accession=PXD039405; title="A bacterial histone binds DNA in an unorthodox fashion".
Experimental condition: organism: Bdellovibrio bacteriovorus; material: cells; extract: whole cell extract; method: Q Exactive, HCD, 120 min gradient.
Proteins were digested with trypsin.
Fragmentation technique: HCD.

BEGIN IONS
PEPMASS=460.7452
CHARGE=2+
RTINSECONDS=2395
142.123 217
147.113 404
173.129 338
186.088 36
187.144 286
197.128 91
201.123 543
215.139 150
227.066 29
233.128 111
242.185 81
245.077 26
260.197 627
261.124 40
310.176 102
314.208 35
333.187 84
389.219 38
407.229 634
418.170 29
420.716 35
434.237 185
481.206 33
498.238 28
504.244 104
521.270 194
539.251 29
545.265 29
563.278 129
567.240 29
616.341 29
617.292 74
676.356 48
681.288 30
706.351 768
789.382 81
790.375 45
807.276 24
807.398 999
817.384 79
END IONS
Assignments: 147.113 (y1); 186.088 (int GQ); 187.144 (a2); 197.128 (b2-18); 215.139 (b2); 233.128 (int PY-28); 261.124 (int PY); 310.176 (y2); 389.219 (y3-18); 407.229 (y3); 504.244 (y4-17); 521.270 (y4); 706.351 (y6); 789.382 (y7-18); 790.375 (y7-17); 807.398 (y7)
Interpretation: ITGQNPYK [very high]
Theoretical neutral mass: 919.4763 Da
Error: -0.5 ppm
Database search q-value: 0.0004
Protein's organism: Bdellovibrio bacteriovorus